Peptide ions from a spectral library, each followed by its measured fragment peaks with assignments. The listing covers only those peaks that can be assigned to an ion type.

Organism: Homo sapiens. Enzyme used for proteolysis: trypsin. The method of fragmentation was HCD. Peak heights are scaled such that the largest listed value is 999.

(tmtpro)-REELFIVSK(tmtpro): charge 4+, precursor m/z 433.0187
120.081  357 imm F
187.108  15 internal-VS
260.675  17 y2-18^2
269.679  37 y2^2
295.684  15 b2^2
305.216  95 intact tag
360.204  369 b3^2
416.746  397 b4^2
451.321  289 y1
490.280  999 b5^2
520.340  35 y2-18
538.352  697 y2
546.822  311 b6^2
573.332  14 b2-17
596.357  19 b7^2
619.411  47 y3-18
637.422  64 y3
702.373  56 b3-17
719.399  43 b3
804.487  16 a4
815.457  39 b4-17
832.483  106 b4
951.558  122 a5
962.525  20 b5-17
979.552  246 b5
1064.640  20 a6
1092.635  19 b6
Confidence: near certain

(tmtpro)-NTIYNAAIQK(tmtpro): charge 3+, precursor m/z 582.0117
136.075  999 imm Y
158.092  80 internal-NA-28
186.087  69 internal-NA
278.113  322 internal-YN
281.678  73 y2-17^2
305.215  251 intact tag
419.259  142 b1
451.321  922 y1
502.295  78 b2-18
520.306  619 b2
561.370  95 y2-18
562.353  279 y2-17
579.380  558 y2
605.396  96 a3
615.379  79 b3-18
633.390  961 b3
692.465  242 y3
763.503  71 y4
796.454  390 b4
910.496  214 b5
981.534  131 b6
1052.573  119 b7
Confidence: near certain

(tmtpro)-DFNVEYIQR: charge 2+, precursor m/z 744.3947
112.087  77 imm R-17
120.081  61 imm F
136.075  366 imm Y
158.092  87 y1-17
175.119  653 y1
242.150  74 internal-IQ
262.118  69 internal-FN
286.151  188 y2-17
293.113  51 internal-EY
303.178  113 y2
305.215  95 intact tag
399.234  58 y3-17
416.261  77 y3
420.243  259 b1
490.228  48 internal-FNVE
562.297  53 y4-17
567.310  96 b2
579.324  501 y4
681.353  407 b3
708.367  118 y5
752.426  67 a4
780.421  218 b4
807.434  77 y6
881.469  58 a5
904.450  95 y7-17
909.464  508 b5
921.475  84 y7
1068.544  999 y8
1072.526  218 b6
1185.614  59 b7
Confidence: near certain

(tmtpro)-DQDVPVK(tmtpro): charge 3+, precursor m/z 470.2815
169.133  266 internal-VP-28
197.128  43 internal-VP
305.215  143 intact tag
324.225  89 y3^2
420.239  154 b1
434.295  17 y1-17
451.321  740 y1
520.308  18 a2
531.275  24 b2-17
548.297  135 b2
550.388  297 y2
646.297  19 b3-17
647.441  340 y3
663.327  999 b3
734.400  37 a4
762.392  87 b4
Confidence: very likely

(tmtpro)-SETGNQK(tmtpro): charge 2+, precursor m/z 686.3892
305.215  790 intact tag
364.251  184 a1
392.246  674 b1
451.319  999 y1
493.295  215 a2
521.287  841 b2
561.363  96 y2-18
562.355  159 y2-17
579.376  459 y2
622.335  535 b3
677.383  263 prec-18^2
677.879  418 prec-17^2
679.356  334 b4
693.419  205 y3
750.441  747 y4
765.402  208 a5
793.398  848 b5
851.486  615 y5
893.463  284 a6
904.434  96 b6-17
921.456  745 b6
962.522  116 y6-18
980.529  213 y6
Confidence: near certain